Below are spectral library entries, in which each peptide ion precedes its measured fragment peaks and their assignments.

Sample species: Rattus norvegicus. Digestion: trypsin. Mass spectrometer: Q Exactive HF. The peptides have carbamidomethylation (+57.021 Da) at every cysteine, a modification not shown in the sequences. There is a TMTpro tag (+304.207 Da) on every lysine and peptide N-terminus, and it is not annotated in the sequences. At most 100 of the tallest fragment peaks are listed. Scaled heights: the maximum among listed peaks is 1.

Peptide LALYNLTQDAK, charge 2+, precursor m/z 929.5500
<peaks>
peak_mz=110.07 | h=0.04
peak_mz=120.08 | h=0.10
peak_mz=136.08 | h=0.06 | ann=Y immonium
peak_mz=138.05 | h=0.01
peak_mz=179.17 | h=0.02
peak_mz=230.08 | h=0.01
peak_mz=230.17 | h=0.11
peak_mz=232.18 | h=0.05
peak_mz=233.18 | h=0.08
peak_mz=244.09 | h=0.01 | ann=internal-QD
peak_mz=278.11 | h=0.01 | ann=internal-YN
peak_mz=305.21 | h=0.15 | ann=whole tag
peak_mz=323.22 | h=0.09
peak_mz=348.26 | h=0.02
peak_mz=362.24 | h=0.02
peak_mz=388.29 | h=0.04
peak_mz=390.30 | h=0.10 | ann=a1
peak_mz=417.29 | h=0.01
peak_mz=418.30 | h=0.32 | ann=b1
peak_mz=450.32 | h=0.02
peak_mz=451.32 | h=0.33 | ann=y1
peak_mz=461.34 | h=0.02 | ann=a2
peak_mz=475.32 | h=0.04
peak_mz=489.34 | h=0.34 | ann=b2
peak_mz=521.35 | h=0.01
peak_mz=522.36 | h=0.32 | ann=y2
peak_mz=550.39 | h=0.10
peak_mz=574.42 | h=0.05 | ann=a3
peak_mz=588.40 | h=0.04
peak_mz=602.42 | h=0.31 | ann=b3
peak_mz=637.38 | h=0.14 | ann=y3
peak_mz=645.43 | h=0.06
peak_mz=697.46 | h=0.02
peak_mz=713.35 | h=0.02
peak_mz=737.49 | h=0.05 | ann=a4
peak_mz=748.41 | h=0.03 | ann=y4-NH3
peak_mz=765.44 | h=0.09 | ann=y4
peak_mz=765.48 | h=0.17 | ann=b4
peak_mz=808.49 | h=0.04
peak_mz=819.44 | h=0.01
peak_mz=822.45 | h=0.01
peak_mz=841.39 | h=0.02
peak_mz=842.39 | h=0.04
peak_mz=848.48 | h=0.01 | ann=y5-H2O
peak_mz=851.53 | h=0.03 | ann=a5
peak_mz=866.49 | h=0.23 | ann=y5
peak_mz=877.46 | h=0.02
peak_mz=879.52 | h=0.26 | ann=b5
peak_mz=920.54 | h=0.04 | ann=p-H2O++
peak_mz=933.48 | h=0.02
peak_mz=941.46 | h=0.02
peak_mz=957.51 | h=0.01
peak_mz=964.61 | h=0.04 | ann=a6
peak_mz=979.57 | h=0.11 | ann=y6
peak_mz=992.61 | h=0.19 | ann=b6
peak_mz=998.48 | h=0.04
peak_mz=1065.66 | h=0.01
peak_mz=1075.65 | h=0.02 | ann=b7-H2O
peak_mz=1076.58 | h=0.02 | ann=y7-NH3
peak_mz=1093.61 | h=0.16 | ann=y7
peak_mz=1096.54 | h=0.02
peak_mz=1098.55 | h=0.02
peak_mz=1104.58 | h=0.01
peak_mz=1110.69 | h=0.01
peak_mz=1153.61 | h=0.01
peak_mz=1175.61 | h=0.02
peak_mz=1179.62 | h=0.03
peak_mz=1203.70 | h=0.03 | ann=b8-H2O
peak_mz=1208.63 | h=0.02
peak_mz=1211.64 | h=0.02
peak_mz=1221.72 | h=0.05 | ann=b8
peak_mz=1256.68 | h=0.15 | ann=y8
peak_mz=1267.65 | h=0.02
peak_mz=1280.67 | h=0.03
peak_mz=1283.68 | h=0.02
peak_mz=1319.72 | h=0.02 | ann=b9-NH3
peak_mz=1336.74 | h=0.17 | ann=b9
peak_mz=1369.77 | h=0.08 | ann=y9
peak_mz=1395.76 | h=0.02
peak_mz=1407.78 | h=0.06 | ann=b10
peak_mz=1424.79 | h=0.02
peak_mz=1440.80 | h=0.12 | ann=y10
peak_mz=1457.82 | h=0.02
peak_mz=1464.78 | h=0.02
peak_mz=1471.80 | h=0.01
peak_mz=1537.82 | h=0.01
peak_mz=1553.89 | h=0.05
peak_mz=1585.87 | h=0.02
peak_mz=1625.92 | h=0.03
peak_mz=1628.93 | h=0.03
peak_mz=1665.93 | h=0.01
peak_mz=1679.93 | h=0.06
peak_mz=1682.94 | h=0.09
peak_mz=1684.94 | h=0.03
peak_mz=1696.95 | h=0.39
peak_mz=1700.97 | h=0.41
peak_mz=1805.85 | h=0.02
peak_mz=1813.07 | h=0.01
peak_mz=1841.07 | h=0.10
peak_mz=1858.09 | h=1.00 | ann=p
</peaks>
Confidence: very high